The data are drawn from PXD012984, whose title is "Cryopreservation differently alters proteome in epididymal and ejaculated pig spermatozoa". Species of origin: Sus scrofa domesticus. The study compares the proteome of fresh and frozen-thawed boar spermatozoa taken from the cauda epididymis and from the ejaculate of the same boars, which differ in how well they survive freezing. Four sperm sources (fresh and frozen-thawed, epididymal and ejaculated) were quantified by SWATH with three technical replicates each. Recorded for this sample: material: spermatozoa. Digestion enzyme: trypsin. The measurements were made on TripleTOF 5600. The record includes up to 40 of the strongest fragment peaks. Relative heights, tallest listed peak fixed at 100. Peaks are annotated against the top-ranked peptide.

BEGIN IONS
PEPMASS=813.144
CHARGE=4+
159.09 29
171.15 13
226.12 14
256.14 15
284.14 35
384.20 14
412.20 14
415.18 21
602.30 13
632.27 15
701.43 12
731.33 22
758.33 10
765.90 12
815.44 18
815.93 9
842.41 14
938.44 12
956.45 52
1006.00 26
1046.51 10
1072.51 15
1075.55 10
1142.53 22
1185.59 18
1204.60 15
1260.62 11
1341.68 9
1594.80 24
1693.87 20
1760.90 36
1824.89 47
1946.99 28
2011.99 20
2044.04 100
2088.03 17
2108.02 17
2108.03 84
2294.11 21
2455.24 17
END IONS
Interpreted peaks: 1594.80 y12+, 1693.87 y13+, 1824.89 y14+, 1006.00 y15++, 2108.03 y16+, 2294.11 y17+, 602.30 b7+, 731.33 b8+, 956.45 b11+, 1142.53 b12+, 842.41 y6-NH3+, 1760.90 y14-CH4SO+, 1946.99 y15-CH4SO+, 2044.04 y16-CH4SO+, 2455.24 y20-CH4SO+, 938.44 b11-H2O+, 171.15 a2+, 226.12 int(PGA), 256.14 int(WP-CO), 284.14 int(WP), 412.20 int(PGAW), 415.18 int(PWM), 159.09 immonium W
Candidate: VVGGMSAEPGAWPWMVSLQIFM[Oxidation]YHNNRR - favoured; VVGGMSAEPGAWPWM[Oxidation]VSLQIFMYHNNRR - outside chance
Same sequence; the site is what is uncertain.
Neutral mass: 3248.547 Da